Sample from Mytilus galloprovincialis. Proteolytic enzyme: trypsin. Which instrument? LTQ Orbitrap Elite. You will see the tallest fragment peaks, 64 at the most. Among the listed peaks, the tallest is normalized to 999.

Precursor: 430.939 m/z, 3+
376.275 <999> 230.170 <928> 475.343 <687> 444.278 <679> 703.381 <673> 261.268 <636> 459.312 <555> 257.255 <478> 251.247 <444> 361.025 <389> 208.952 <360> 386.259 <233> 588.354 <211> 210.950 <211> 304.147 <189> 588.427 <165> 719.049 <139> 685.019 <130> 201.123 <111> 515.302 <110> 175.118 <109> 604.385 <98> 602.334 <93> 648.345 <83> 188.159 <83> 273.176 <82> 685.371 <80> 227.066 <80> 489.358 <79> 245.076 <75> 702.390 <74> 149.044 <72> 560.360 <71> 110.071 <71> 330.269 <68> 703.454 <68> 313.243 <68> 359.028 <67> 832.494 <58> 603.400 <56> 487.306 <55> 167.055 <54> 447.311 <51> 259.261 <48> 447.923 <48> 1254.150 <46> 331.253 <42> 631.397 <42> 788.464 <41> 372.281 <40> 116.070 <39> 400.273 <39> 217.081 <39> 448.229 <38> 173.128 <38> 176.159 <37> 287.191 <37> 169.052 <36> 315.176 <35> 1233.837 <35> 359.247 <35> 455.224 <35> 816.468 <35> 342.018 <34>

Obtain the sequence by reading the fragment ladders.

For precursor m/z 430.939 and charge 3+: neutral mass 1289.795 Da.

y ladder from the C-terminus, baseline water + proton = 19.018:
y1 376.275: +357.257 = K(+229.16)
y2 475.343: +99.068 = V
y3 588.427: +113.084 = L/I
y4 703.454: +115.027 = D
y5 832.494: +129.040 = E
Interval from the last y ion to the full peptide (MH+): 458.31 = possibly K(+229.16) + T

Reading the b ions from the N-terminus, with a proton (1.007) as the start:
b2 459.312: +458.305 = possibly K(+229.16) + T
b3 588.354: +129.042 = E
b4 703.381: +115.027 = D
b5 816.468: +113.087 = L/I
The gap from the last b ion to the whole peptide (MH+, less water) is 456.32, which corresponds to possibly K(+229.16) + V

Result: [458.305 Da]EDLVK(+229.16), incomplete where a mass is shown. L = Leu or Ile.

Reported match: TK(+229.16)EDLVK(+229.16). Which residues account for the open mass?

458.305 = TK(+229.16) (calculated 458.306)
Whole peptide: calculated 1289.796 Da, measured 1289.795.

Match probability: 99%
Ions assigned:
230.170  cleaved tag
359.247  y1-NH3
376.275  y1
459.312  b2
475.343  y2
560.360  a3
588.354  b3
588.427  y3
602.334  int. K(+229.16)ED
685.371  b4-H2O
703.381  b4
703.454  y4
788.464  a5
816.468  b5
832.494  y5